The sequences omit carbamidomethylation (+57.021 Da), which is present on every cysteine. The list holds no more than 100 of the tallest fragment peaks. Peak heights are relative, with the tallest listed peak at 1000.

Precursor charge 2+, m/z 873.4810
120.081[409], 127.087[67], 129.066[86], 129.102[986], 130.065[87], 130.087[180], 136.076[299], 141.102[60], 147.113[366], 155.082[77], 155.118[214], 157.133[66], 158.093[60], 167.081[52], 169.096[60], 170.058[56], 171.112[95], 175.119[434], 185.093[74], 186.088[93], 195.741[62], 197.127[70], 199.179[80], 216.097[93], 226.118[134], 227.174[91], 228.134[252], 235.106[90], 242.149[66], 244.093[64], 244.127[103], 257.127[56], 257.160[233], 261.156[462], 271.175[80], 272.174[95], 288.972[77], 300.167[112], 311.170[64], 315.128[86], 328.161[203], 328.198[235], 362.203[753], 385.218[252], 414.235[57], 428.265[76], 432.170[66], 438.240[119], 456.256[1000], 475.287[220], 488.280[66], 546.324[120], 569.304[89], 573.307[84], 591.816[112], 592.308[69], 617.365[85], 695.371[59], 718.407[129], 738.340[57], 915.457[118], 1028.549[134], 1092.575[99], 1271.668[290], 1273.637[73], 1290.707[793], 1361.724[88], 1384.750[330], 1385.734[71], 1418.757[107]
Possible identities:
1. KGAAGAPTFNITAAITNK, 0.99
Chemical formula: C77H128N22O24 | Calculated monoisotopic mass: 1744.9472 Da | Matched intensity: 69% | Backbone bonds with an ion: 12 of 17 | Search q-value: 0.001 | Observed mass: 1744.947 Da | Termini: one end was not made by the enzyme
Fragment annotation: 456.26 b6; 129.10 y1-18; 1290.71 y12; 362.20 y3; 261.16 y2; 120.08 immonium F; 147.11 y1; 1384.75 b15; 1271.67 b14; 385.22 b5; 228.13 NI internal; 328.20 b4; 257.16 b3; 475.29 y4; 130.09 y1-17; 1028.55 b11; 226.12 GAP internal; 718.41 y7; 546.32 y5; 438.24 b6-18; 915.46 b10; 591.82 b13-18^2+; 1418.76 y14; 244.13 y2-17; 216.10 TN internal; 1361.72 y13; 129.07 GA internal; 617.37 y6; 592.31 b13-17^2+; 311.17 b4-17; 169.10 b2-17

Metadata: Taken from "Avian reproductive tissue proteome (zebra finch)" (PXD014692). The biological material was derived from Taeniopygia guttata. The digestion used trypsin. The measurements used Q Exactive as the mass spectrometer and HCD for fragmentation.